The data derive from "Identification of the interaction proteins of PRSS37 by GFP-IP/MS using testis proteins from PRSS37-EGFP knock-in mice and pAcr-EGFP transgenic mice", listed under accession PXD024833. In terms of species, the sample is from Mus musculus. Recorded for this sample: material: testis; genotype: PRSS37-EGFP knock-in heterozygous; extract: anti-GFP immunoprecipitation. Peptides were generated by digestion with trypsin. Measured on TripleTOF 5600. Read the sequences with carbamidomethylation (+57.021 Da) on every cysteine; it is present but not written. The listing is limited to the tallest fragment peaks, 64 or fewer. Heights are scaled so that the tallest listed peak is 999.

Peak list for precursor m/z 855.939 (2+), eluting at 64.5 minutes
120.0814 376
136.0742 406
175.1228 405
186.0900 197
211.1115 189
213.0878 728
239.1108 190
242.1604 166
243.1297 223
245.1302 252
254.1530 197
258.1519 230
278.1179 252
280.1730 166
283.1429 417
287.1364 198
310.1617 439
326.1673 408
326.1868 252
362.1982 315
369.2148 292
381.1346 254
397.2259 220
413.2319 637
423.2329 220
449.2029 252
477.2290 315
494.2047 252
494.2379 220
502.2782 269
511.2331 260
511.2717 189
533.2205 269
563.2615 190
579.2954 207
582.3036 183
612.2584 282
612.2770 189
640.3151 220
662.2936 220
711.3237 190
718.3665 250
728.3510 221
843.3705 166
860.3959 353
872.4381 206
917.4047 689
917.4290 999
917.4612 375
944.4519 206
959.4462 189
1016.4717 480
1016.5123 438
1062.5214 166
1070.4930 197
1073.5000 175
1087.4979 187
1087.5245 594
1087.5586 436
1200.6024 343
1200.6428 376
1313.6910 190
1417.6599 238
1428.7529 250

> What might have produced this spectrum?
ANPDLLAVGYGNFGFR
Match probability: 99%
Next best: n/a

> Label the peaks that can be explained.
| m/z | ion |
|---|---|
| 120.0814 | Imm-F |
| 136.0742 | Imm-Y |
| 186.0900 | b2 |
| 283.1429 | b3 |
| 381.1346 | b4-NH3 |
| 640.3151 | y5 |
| 843.3705 | y7-NH3 |
| 860.3959 | y7 |
| 917.4290 | y8 |
| 1016.5123 | y9 |
| 1070.4930 | y10-NH3 |
| 1087.5245 | y10 |
| 1200.6024 | y11 |
| 1313.6910 | y12 |
| 1428.7529 | y13 |

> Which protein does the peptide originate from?
Dynein axonemal intermediate chain 4 (Dnai4, E9PYY5), residues 455 to 470.

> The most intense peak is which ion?
The m/z 917.4290 peak is y8, meaning the last 8 residues (GYGNFGFR), charge 1+.

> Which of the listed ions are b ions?
b2 and b3.

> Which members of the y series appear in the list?
y5, y7, y8, y9, y10, y11, y12 and y13.